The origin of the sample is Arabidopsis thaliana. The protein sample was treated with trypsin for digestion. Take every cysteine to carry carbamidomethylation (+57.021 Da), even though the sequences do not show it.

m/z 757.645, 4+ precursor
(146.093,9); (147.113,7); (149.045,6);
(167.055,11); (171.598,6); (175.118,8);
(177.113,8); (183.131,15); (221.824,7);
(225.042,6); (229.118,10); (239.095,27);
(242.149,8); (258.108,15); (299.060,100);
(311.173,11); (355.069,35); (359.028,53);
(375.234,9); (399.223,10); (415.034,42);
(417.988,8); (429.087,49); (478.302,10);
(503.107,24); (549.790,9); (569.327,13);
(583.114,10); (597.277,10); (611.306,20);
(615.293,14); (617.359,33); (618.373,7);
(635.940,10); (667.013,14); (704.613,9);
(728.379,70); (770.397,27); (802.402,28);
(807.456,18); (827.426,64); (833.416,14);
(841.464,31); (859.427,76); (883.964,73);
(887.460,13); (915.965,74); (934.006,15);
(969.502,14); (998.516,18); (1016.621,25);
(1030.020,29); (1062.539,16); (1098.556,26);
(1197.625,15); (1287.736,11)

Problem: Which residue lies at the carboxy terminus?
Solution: Arginine, written R.

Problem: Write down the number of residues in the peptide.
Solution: Peptide length = 25 residues.

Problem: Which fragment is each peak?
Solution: y1 (175.118) | y3 (375.234) | b9 2+ (549.790) | y9 2+ (569.327) | b5 (615.293) | y5 (617.359) | b6 (728.379) | y13 2+ (802.402) | y14-CH4SO 2+ (827.426) | b7 (841.464) | y14 2+ (859.427) | y15-CH4SO 2+ (883.964) | y15 2+ (915.965) | y17 2+ (1030.020) | b9 (1098.556) | b10 (1197.625)

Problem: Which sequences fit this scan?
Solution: KIDEEILQEVINM[+15.9949]GFDRNHLIESLR (99%)

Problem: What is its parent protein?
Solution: SNF1-related protein kinase catalytic subunit alpha KIN10 (KIN10, Q38997), residues 292 to 316; number of other genes with the same peptide: 3.

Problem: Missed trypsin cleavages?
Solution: 2, C-terminal to K1 and R17.